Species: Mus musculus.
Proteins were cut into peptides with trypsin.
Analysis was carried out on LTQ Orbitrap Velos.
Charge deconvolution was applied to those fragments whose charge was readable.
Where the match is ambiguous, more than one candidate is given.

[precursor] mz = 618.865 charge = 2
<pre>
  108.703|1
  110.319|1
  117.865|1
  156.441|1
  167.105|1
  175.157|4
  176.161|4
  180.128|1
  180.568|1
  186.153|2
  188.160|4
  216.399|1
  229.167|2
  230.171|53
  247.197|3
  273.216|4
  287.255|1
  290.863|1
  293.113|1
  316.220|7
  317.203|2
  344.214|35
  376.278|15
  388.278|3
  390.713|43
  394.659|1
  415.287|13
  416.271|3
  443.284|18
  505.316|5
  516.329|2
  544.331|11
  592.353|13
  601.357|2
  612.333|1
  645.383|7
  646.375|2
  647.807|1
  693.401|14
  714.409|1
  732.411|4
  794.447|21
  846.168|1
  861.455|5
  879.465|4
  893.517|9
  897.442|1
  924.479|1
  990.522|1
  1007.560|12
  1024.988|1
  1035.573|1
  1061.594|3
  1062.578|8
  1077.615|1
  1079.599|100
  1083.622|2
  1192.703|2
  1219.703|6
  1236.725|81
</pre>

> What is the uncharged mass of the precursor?
1235.715 Da; that is (m/z − 1.00728) times 2.

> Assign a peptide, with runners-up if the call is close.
{"[TMT6plex]-NVTTSEK[TMT6plex]": "high"}

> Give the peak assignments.
ion	m/z
precursor	1236.725
whole tag	230.171
b1	344.214
y5	794.447
b2	443.284
y1	376.278
y4	693.401
a2	415.287
y3	592.353
b3	544.331
y6	893.517
b4	645.383
a1	316.220
b6	861.455
y2	505.316
b5	732.411